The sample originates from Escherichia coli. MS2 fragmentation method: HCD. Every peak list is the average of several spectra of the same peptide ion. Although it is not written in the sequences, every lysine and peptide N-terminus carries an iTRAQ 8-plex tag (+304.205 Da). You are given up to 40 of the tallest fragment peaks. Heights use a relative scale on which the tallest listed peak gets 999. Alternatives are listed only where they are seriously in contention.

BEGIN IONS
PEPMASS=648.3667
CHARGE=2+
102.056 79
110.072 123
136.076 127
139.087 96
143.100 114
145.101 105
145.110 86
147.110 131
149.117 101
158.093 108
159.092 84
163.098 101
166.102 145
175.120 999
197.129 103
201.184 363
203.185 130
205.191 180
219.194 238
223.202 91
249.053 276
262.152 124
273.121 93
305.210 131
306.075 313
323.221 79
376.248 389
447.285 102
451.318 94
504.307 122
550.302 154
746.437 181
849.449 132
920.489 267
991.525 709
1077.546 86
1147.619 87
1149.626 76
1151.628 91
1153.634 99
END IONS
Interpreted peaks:
mz,ion
175.120,y1
550.302,y4
849.449,y7
920.489,y8
376.248,b1
447.285,b2
504.307,b3
746.437,b5
158.093,y1-NH3
273.121,y2-NH3
102.056,imm. E
305.210,intact tag
Top candidate: AAGLELFDR (prob. 99%)
Chemical formula: C51[13C]7H94N15[15N]O17; Calculated monoisotopic mass: 1294.7188 Da; Explained intensity: 39%; Bond coverage: 5 of 8; From protein: Phosphopentomutase (deoB, P0A6K6); Protein positions: 319-327